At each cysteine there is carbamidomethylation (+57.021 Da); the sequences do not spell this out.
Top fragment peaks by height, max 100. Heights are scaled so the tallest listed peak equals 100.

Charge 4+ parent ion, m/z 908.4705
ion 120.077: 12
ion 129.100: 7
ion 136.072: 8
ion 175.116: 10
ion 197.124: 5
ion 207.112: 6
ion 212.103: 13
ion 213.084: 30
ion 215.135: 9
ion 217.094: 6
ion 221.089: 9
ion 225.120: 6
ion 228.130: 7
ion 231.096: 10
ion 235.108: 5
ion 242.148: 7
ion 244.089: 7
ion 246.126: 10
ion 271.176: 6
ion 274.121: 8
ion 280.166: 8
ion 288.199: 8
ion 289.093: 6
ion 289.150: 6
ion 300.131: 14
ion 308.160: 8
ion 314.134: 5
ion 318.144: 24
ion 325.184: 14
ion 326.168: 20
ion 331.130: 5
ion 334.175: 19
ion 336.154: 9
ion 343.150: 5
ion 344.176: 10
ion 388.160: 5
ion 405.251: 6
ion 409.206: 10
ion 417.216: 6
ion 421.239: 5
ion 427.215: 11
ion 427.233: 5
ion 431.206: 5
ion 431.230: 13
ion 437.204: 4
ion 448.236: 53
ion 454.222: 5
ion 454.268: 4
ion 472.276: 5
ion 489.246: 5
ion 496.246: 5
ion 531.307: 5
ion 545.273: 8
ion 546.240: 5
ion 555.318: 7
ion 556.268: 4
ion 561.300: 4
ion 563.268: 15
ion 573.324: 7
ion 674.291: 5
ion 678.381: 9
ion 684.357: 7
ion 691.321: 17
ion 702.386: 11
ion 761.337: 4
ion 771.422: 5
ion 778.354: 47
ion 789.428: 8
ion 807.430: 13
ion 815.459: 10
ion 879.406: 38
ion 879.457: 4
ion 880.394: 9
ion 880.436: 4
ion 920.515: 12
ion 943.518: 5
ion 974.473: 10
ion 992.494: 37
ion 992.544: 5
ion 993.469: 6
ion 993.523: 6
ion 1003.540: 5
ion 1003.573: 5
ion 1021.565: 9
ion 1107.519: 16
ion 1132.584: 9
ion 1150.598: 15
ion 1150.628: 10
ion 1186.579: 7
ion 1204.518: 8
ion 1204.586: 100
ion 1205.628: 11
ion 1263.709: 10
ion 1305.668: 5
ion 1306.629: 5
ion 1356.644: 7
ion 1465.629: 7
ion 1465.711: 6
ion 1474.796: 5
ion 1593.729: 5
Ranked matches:
* FSTIKTELTELQTLYGLVQCTPDLTSQDCLR (confidence 0.99)
Mods: only the fixed ones
Chemical formula: C157H256N40O54S2
Theoretical neutral mass: 3629.7957 Da
Error: +15.7 ppm
Precursor neutral mass: 3629.853 Da
Order taken from the database: F1-S2, I4-T6, L11-V18, C20-T21
Marked peaks: 175.116: y1 | 288.199: y2 | 448.236: y3 | 563.268: y4 | 691.321: y5 | 778.354: y6 | 879.406: y7 | 992.494: y8 | 1107.519: y9 | 1204.586: y10 | 1465.629: y12 | 1593.729: y13 | 235.108: b2 | 336.154: b3 | 678.381: b6 | 807.430: b7 | 920.515: b8 | 1021.565: b9 | 1150.598: b10 | 271.176: y2-NH3 | 431.206: y3-NH3 | 546.240: y4-NH3 | 674.291: y5-NH3 | 761.337: y6-NH3 | 974.473: y8-H2O | 217.094: b2-H2O | 318.144: b3-H2O | 431.230: b4-H2O | 280.166: b5-H2O 2+ | 789.428: b7-H2O | 1003.540: b9-H2O | 1132.584: b10-H2O | 1474.796: b13-H2O | 1205.628: b21-NH3 2+ | 207.112: a2 | 308.160: a3 | 231.096: internal TE | 246.126: internal CL-CO | 274.121: internal CL | 314.134: internal TPD | 334.175: internal LYG | 472.276: internal IKTE

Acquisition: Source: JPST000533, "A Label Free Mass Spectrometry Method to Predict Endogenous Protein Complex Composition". Sample organism: Arabidopsis thaliana. The proteins were cleaved with trypsin.